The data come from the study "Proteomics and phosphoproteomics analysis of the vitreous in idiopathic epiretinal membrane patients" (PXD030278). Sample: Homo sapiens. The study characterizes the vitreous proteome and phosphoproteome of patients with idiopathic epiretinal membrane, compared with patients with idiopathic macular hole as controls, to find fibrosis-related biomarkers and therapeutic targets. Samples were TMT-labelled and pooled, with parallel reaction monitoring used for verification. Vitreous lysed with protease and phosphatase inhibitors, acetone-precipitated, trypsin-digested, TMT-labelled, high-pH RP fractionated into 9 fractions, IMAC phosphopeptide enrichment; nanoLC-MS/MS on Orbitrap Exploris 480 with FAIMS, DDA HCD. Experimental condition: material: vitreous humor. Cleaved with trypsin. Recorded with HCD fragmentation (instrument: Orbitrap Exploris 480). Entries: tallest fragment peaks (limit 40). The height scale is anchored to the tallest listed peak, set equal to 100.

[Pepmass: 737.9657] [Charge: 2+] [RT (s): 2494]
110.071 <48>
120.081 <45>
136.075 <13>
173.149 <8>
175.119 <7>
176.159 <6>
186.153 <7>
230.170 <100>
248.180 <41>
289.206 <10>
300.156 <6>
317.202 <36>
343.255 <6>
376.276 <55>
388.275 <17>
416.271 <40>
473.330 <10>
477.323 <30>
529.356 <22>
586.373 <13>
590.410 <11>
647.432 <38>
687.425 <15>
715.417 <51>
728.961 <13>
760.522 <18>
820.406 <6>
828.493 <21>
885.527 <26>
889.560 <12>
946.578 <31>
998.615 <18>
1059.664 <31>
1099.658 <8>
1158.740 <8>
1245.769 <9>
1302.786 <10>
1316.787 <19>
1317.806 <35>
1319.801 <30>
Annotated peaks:
230.170,cleaved tag
376.276,y1+
715.417,b5+
416.271,b2+
647.432,y4+
317.202,b1+
1059.664,y8+
946.578,y7+
477.323,y2+
885.527,b7+
529.356,b3+
828.493,b6+
760.522,y5+
998.615,b8+
388.275,a2+
687.425,a5+
728.961,parent-H2O++
586.373,b4+
889.560,y6+
590.410,y3+
289.206,a1+
1099.658,b9+
1158.740,y9+
300.156,internal LGQ[Deamidated]
Peptide matches:
1. [TMT6plex]-SVLGQ[Deamidated]LGITK[TMT6plex] (99%)
PTMs: a TMT 6/10/11-plex tag on the N-terminus, deamidation on Q5 and a TMT 6/10/11-plex tag on K10
Molecular formula: C61[13C]8H121N13[15N]2O19
Cleavages seen: 9 of 9
Protein: Alpha-1-antitrypsin (SERPINA1, P01009)
Position in protein: 325-334
Order taken from the database: none